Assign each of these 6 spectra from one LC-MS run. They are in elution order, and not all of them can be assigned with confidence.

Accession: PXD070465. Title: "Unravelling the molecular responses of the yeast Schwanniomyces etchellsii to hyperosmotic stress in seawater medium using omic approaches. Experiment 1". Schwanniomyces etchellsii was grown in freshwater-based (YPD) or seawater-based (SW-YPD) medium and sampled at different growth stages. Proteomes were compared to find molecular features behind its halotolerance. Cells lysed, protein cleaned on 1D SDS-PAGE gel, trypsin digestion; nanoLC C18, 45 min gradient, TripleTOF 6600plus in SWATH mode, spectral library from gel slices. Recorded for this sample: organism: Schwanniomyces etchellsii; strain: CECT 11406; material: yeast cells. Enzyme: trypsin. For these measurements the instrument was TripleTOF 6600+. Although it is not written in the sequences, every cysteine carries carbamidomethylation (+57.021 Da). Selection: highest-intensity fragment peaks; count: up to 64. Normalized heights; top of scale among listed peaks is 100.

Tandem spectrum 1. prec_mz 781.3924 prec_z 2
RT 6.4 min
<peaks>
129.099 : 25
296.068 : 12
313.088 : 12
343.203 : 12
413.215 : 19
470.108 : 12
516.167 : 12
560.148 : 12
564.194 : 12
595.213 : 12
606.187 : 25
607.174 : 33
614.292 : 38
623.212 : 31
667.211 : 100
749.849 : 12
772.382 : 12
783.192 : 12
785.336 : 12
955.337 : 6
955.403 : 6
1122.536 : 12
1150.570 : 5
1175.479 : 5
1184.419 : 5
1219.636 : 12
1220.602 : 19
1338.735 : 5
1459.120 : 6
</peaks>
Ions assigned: y_3+ +HEK 413.215, y_9+ 1122.536, b_3+ +DVK 343.203, precursor-H2O++ 772.382
Proposed peptide: DVKPHNVMIDHEK
Reliability: 65%

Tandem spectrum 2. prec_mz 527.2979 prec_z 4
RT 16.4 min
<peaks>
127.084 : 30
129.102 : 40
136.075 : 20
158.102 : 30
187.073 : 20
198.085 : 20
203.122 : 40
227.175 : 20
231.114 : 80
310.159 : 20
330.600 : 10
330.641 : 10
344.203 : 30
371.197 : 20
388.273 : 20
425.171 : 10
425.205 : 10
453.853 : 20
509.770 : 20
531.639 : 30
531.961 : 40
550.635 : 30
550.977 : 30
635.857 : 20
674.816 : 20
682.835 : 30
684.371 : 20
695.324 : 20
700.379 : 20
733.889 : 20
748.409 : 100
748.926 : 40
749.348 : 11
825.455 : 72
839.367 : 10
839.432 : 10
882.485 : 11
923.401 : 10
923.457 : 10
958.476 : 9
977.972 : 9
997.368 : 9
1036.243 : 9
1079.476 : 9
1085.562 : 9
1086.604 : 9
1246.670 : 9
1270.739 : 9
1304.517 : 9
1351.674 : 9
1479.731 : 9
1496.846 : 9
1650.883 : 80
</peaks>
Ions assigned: y_12++ 635.857, y_15++ +PGA 748.409, y_16+++ +P 531.639, y_17++ +G 825.455, y_17+++ 550.635, b_2+ +MV 231.114, b_3+ +L 344.203, y_1-H2O+ 129.102, a_2+ 203.122
Proposed peptide: MVLIGPPGAGKGTQAPNLKEK
Reliability: 90%
Molecular formula: C93H160N26O27S

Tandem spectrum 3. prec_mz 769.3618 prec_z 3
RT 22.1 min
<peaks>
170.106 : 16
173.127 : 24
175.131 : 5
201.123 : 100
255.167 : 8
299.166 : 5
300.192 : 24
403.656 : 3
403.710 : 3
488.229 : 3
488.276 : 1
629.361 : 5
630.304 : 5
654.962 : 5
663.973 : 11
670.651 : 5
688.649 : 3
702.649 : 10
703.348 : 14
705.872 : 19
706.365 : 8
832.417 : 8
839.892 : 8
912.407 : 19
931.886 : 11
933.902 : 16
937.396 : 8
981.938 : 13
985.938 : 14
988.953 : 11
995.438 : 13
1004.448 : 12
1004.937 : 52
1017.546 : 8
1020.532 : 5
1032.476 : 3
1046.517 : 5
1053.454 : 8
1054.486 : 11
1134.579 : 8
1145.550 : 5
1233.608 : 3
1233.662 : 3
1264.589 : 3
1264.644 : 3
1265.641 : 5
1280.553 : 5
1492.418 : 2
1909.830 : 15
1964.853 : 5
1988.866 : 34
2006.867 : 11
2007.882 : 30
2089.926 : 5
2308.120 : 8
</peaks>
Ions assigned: y_7+ 832.417, y_18+ 1909.830, y_19+ +P 2006.867, y_20+++ +V 702.649, b_2+ +SI 201.123, b_3+ +V 300.192, b_10+ 937.396, y_19-H2O+ 1988.866, y_19-NH3++ 995.438, b_19-NH3++ 985.938, a_2+ 173.127
Proposed peptide: SIVPS[Phospho]GASTGSHEAIELRDGDK
Reliability: 10%
Runners-up: SIVPSGAS[Phospho]TGSHEAIELRDGDK (confidence 10%); SIVPSGASTGS[Phospho]HEAIELRDGDK (confidence 10%); SIVPSGAST[Phospho]GSHEAIELRDGDK (confidence 5%)
Same sequence; the site is what is uncertain.

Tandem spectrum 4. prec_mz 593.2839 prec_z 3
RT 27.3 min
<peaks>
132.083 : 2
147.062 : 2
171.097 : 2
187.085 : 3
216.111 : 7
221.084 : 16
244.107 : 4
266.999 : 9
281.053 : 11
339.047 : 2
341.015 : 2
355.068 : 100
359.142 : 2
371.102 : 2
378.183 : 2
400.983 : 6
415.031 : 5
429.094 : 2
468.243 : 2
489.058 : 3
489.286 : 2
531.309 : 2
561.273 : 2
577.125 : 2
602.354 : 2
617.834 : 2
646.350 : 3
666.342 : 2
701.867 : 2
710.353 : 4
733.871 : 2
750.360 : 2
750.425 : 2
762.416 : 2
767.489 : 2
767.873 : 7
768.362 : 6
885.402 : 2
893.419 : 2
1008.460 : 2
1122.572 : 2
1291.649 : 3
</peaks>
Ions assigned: y_11++ 617.834, y_12+ +G 1291.649, y_13++ +Q 710.353, y_14++ +D 767.873, b_2+ +GW 244.107, b_3+ +D 359.142, a_2+ 216.111
Proposed peptide: GWDQGVAGMCVGEKRK
Reliability: 35%

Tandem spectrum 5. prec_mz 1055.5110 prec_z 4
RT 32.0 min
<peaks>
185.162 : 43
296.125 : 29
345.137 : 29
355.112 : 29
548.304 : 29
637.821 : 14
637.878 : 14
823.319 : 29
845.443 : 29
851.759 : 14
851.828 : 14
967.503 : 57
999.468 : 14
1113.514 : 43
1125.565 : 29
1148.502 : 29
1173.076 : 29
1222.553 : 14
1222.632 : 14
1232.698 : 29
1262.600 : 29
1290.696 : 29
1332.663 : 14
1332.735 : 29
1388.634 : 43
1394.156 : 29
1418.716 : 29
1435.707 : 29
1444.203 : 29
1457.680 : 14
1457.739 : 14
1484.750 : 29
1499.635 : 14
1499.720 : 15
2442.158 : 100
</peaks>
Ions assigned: y_8+ 967.503, y_20++ 1173.076, y_21+ +P 2442.158, y_25++ 1444.203, b_12+ 1332.663, y_12-NH3+ 1499.720, a_2+ 185.162, SEQ internal 345.137
Proposed peptide: VIDGDDEKYLIATSEQPISAYHAGEWFESPEEQLPVR
Reliability: 60%

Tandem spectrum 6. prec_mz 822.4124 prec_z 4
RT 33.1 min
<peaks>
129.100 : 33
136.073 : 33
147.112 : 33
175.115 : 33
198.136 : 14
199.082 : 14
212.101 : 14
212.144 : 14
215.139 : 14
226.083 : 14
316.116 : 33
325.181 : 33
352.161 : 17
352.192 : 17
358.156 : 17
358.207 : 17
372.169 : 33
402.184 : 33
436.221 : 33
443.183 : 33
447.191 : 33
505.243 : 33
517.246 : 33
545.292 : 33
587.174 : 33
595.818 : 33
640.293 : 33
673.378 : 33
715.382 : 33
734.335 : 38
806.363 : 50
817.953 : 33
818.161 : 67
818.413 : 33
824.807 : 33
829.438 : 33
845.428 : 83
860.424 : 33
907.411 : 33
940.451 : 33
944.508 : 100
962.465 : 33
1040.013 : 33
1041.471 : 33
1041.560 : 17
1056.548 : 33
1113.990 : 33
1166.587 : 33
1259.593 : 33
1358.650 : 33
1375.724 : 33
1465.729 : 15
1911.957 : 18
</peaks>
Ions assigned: y_1+ +K 147.112, y_5+ 545.292, y_6+ +K 673.378, y_8+ +GD 845.428, y_9+ +V 944.508, y_11++ +FV 595.818, y_14+ +FGA 1465.729, y_18+ 1911.957, y_1-H2O+ 129.100, b_3-H2O+ 352.192, b_10-NH3+ 1259.593, b_11-NH3+ 1358.650, b_18-H2O++ 1040.013, precursor-NH3++++ 818.161, immonium Y 136.073, precursor-NH3++++ M+1 818.413
Proposed peptide: QQITEYIREDVPSFDFGAFVVGDKPETAK
Reliability: 90%
Molecular formula: C149H224N36O48